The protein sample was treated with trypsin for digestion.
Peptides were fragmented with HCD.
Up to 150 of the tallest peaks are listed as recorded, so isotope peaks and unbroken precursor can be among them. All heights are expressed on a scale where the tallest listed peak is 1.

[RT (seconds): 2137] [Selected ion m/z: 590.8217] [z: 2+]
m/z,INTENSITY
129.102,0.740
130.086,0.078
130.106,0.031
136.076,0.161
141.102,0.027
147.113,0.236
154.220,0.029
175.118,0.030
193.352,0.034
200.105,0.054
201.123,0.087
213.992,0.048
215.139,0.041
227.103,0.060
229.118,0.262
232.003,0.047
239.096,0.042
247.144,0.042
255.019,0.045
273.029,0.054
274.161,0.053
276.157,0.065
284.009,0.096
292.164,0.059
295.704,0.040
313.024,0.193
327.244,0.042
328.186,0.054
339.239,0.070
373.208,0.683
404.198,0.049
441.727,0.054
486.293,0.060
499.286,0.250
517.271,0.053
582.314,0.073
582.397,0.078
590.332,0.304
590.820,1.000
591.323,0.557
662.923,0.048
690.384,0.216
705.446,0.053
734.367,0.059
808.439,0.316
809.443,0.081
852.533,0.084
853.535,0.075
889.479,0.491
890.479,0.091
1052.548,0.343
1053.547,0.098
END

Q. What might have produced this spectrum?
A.
1. KYAQGFLPEK (firm)

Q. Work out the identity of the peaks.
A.
y1 147.113
y2 276.157
y3 373.208
y4 486.293
y6 690.384
y8 889.479
y9 1052.548
b2 292.164
b7 808.439
y1-H2O 129.102
y1-NH3 130.086
precursor-NH3++ 582.314
precursor++ 590.820
internal AQ 200.105
internal PE 227.103
imm. Y 136.076
y1-H2O M+1 130.106
precursor++ M+1 591.323
b7 M+1 809.443
y8 M+1 890.479
y9 M+1 1053.547

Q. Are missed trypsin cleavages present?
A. Yes, 1; the enzyme did not cut after K1.

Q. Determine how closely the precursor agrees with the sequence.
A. The theoretical value, m/z 590.8217, yields a relative error of 0.0 ppm.

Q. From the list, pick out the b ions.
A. b2 and b7.